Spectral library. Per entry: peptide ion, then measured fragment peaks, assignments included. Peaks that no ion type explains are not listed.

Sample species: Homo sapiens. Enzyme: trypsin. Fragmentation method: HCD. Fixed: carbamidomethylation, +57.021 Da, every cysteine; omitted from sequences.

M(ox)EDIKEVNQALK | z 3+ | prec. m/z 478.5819
129.10=58 y1-H2O | 130.09=21 y1-NH3 | 147.11=34 y1 | 213.09=4 b2-CH4SO
242.19=6 y2-H2O | 243.11=8 NQ internal | 249.09=11 a2 | 259.07=6 b2-H2O
260.20=16 y2 | 277.09=12 b2 | 314.15=8 NQA internal | 328.11=16 b3-CH4SO
331.23=17 y3 | 392.11=17 b3 | 441.20=8 b4-CH4SO | 441.28=4 y4-H2O
442.27=8 y4-NH3 | 456.77=6 y8-NH3(2+) | 457.25=100 parent-CH4SO(3+) | 459.29=12 y4
465.27=24 y8(2+) | 472.91=7 parent-NH3(3+) | 505.20=4 b4 | 513.31=3 y9-NH3(2+)
521.82=24 y9(2+) | 556.31=7 y5-NH3 | 570.82=4 y10-NH3(2+) | 573.34=41 y5
579.33=20 y10(2+) | 634.85=13 y11-H2O(2+) | 643.85=12 y11(2+) | 672.40=25 y6
762.33=3 b6 | 783.44=7 y7-H2O | 801.45=38 y7 | 929.54=8 y8
Probability correct: 99%